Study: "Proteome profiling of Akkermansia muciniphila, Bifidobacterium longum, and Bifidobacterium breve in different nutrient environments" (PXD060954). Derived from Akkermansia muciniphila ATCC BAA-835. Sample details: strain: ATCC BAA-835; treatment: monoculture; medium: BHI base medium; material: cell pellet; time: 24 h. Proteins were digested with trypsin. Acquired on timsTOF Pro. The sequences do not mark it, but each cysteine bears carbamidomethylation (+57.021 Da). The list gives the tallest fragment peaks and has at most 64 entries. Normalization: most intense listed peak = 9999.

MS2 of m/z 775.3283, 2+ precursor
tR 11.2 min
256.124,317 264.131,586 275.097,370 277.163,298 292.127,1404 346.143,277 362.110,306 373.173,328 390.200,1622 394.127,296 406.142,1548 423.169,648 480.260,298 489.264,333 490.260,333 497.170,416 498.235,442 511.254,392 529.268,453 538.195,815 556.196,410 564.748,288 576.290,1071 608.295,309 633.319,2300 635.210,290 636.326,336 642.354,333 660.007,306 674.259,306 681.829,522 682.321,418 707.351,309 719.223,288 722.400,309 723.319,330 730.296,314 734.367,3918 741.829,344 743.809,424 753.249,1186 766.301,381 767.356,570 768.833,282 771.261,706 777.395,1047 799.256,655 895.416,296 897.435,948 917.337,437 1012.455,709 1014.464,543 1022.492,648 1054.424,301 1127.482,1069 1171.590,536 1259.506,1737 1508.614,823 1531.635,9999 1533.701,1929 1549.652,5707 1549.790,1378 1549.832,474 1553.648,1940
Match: QYMDN(+0.98)YTGSVNEK (very high, 99%)
PTMs: deamidation on N5 | Molecular formula: C65H96N16O26S | Precursor error: +1.2 ppm | Share of listed intensity explained: 42% | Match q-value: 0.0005 | Protein: Polyribonucleotide nucleotidyltransferase (pnp, B2UNA9) | Organism: Akkermansia muciniphila | Neutral mass: 1548.642 Da | Order not shown by the fragments: Q1-Y2, N11-K13
Annotation: 390.200 [y3+], 489.264 [y4+], 576.290 [y5+], 633.319 [y6+], 734.367 [y7+], 897.435 [y8+], 1012.455 [y9+], 1127.482 [y10+], 292.127 [b2+], 423.169 [b3+], 538.195 [b4+], 917.337 [b7+], 373.173 [y3-NH3+], 406.142 [b3-NH3+], 635.210 [b5-H2O+], 799.256 [b6-NH3+], 264.131 [a2+], 1549.652 [precursor+], 394.127 [int(DN(+0.98)Y)]